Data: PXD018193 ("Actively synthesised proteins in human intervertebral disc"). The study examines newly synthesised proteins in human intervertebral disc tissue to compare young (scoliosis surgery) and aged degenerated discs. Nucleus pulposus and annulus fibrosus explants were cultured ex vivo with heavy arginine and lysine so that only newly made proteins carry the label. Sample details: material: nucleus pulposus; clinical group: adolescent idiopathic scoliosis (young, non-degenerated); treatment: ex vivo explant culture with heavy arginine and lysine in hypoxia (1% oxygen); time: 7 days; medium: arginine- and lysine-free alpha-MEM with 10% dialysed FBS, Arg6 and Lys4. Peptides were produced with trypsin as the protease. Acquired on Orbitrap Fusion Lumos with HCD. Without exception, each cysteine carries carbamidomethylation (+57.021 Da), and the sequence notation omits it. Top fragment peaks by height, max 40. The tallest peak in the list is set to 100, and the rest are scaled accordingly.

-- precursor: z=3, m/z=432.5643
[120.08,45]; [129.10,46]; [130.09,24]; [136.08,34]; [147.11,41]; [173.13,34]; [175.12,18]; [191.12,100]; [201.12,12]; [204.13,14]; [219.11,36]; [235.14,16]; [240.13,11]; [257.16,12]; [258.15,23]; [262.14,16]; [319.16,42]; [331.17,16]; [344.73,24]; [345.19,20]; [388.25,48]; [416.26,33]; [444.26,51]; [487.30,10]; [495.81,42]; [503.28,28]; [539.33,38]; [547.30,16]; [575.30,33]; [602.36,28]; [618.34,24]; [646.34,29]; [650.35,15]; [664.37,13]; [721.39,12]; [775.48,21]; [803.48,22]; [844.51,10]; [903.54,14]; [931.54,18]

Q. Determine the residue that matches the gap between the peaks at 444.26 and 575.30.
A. Difference 131.04, in line with methionine (M) (residue mass 131.04).

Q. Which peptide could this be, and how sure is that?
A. RSSIMAFAIGN(deam)K
Certainty: 99%

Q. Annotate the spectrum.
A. 120.08 (immonium F) | 129.10 (y1-H2O+) | 130.09 (y1-NH3+) | 147.11 (y1+) | 262.14 (y2+) | 319.16 (y3+) | 331.17 (b3+) | 416.26 (a4+) | 444.26 (b4+) | 503.28 (y5+) | 547.30 (a5+) | 575.30 (b5+) | 618.34 (a6+) | 646.34 (b6+) | 650.35 (y6+) | 721.39 (y7+)

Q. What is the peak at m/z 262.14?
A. The peak at m/z 262.14 is the ion y2+, which here means the last 2 residues (NK), charge 1+.